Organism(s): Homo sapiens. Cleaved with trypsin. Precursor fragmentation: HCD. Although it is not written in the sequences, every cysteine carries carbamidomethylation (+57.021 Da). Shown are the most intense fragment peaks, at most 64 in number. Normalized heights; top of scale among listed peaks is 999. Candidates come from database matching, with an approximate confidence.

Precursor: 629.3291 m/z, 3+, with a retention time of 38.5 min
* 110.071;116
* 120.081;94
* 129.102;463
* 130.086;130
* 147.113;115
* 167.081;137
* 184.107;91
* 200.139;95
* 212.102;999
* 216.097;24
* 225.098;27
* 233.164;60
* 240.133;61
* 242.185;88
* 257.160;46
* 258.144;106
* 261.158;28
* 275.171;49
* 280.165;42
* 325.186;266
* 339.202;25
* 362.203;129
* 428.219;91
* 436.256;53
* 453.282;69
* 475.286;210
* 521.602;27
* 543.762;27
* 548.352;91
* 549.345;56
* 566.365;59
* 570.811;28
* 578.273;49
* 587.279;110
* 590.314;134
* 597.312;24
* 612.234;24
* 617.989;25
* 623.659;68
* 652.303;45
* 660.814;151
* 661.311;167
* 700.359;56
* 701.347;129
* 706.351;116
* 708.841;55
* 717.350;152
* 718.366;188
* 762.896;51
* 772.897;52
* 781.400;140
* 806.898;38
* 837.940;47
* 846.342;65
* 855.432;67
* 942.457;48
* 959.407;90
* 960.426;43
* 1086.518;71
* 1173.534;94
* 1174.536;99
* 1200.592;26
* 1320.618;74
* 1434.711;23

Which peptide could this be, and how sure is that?
PNIKIFSGSSHQDLSQK
Estimated probability: 99%
Also possible: none found

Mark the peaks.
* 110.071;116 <imm H>
* 120.081;94 <imm F>
* 129.102;463 <y1-H2O>
* 130.086;130 <y1-NH3>
* 147.113;115 <y1>
* 167.081;137 <?>
* 184.107;91 <a2>
* 200.139;95 <?>
* 212.102;999 <b2>
* 216.097;24 <internal SQ>
* 225.098;27 <internal SH>
* 233.164;60 <internal IF-CO>
* 240.133;61 <?>
* 242.185;88 <internal IK>
* 257.160;46 <y2-H2O>
* 258.144;106 <y2-NH3>
* 261.158;28 <internal IF>
* 275.171;49 <y2>
* 280.165;42 <?>
* 325.186;266 <b3>
* 339.202;25 <?>
* 362.203;129 <y3>
* 428.219;91 <y7²⁺>
* 436.256;53 <b4-NH3>
* 453.282;69 <b4>
* 475.286;210 <y4>
* 521.602;27 <?>
* 543.762;27 <y10²⁺>
* 548.352;91 <b5-H2O>
* 549.345;56 <b5-NH3>
* 566.365;59 <b5>
* 570.811;28 <?>
* 578.273;49 <y11-H2O²⁺>
* 587.279;110 <y11²⁺>
* 590.314;134 <y5>
* 597.312;24 <?>
* 612.234;24 <?>
* 617.989;25 <?>
* 623.659;68 <prec-NH3³⁺>
* 652.303;45 <y12-NH3²⁺>
* 660.814;151 <y12²⁺>
* 661.311;167 <y12²⁺+i>
* 700.359;56 <y6-H2O>
* 701.347;129 <y6-NH3>
* 706.351;116 <b13²⁺>
* 708.841;55 <y13-NH3²⁺>
* 717.350;152 <y13²⁺>
* 718.366;188 <y6>
* 762.896;51 <b14²⁺>
* 772.897;52 <y14-NH3²⁺>
* 781.400;140 <y14²⁺>
* 806.898;38 <?>
* 837.940;47 <y15²⁺>
* 846.342;65 <?>
* 855.432;67 <y7>
* 942.457;48 <y8>
* 959.407;90 <?>
* 960.426;43 <?>
* 1086.518;71 <y10>
* 1173.534;94 <y11>
* 1174.536;99 <y11+i>
* 1200.592;26 <?>
* 1320.618;74 <y12>
* 1434.711;23 <?>

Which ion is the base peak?
Peak m/z 212.102 -> b2: the first 2 residues (PN), charge 1+.

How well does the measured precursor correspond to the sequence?
m/z calculated: 629.3304. Resulting error: -2.1 ppm.